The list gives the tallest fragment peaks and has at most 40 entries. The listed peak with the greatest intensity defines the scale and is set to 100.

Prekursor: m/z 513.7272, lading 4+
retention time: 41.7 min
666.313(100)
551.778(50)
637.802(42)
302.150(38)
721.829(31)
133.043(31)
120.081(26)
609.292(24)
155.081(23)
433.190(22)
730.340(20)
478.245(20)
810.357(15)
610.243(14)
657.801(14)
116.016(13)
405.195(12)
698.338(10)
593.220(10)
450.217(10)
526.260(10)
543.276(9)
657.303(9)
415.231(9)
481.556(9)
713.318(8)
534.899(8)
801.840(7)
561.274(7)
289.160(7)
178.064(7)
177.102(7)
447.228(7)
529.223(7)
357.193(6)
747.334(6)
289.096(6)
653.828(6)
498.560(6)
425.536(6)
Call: PGFMC[+57.0215]QGGDFTRHNGTGGR
Match confidence: 99%
Also possible: none found
Modified residues: carbamidomethylation on C5
Molecular formula: C84H126N30O27S2
Calculated monoisotopic mass: 2050.8850 Da
Precursor error: -2.6 ppm
Backbone bonds with an ion: 13 of 18
Protein's organism: Mus musculus
Termini: one end was not made by the enzyme
Explained peaks: y3 (289.160), y5 (447.228), y6 (561.274), y7 (698.338), y9^2 (478.245), y10^2 (551.778), y11^2 (609.292), y12^2 (637.802), y12^3 (425.536), y13^2 (666.313), y14^2 (730.340), y15^2 (810.357), b2 (155.081), b3 (302.150), b4 (433.190), b5 (593.220), y13-H2O^2 (657.303), y13-NH3^2 (657.801), y14-NH3^2 (721.829), y15-NH3^2 (801.840), a4 (405.195), int(C[+57.0215]Q) (289.096), Imm-F (120.081), Imm-C(cam) (133.043)

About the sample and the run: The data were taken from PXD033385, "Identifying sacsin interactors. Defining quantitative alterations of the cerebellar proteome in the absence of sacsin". Species in the dataset: Homo sapiens and Mus musculus. The sample: strain: C57BL/6; material: cerebellum; genotype: wild type; extract: whole tissue lysate (8 M urea); method: Orbitrap Exploris 480. The digestion used trypsin. Fragmentation was carried out by HCD.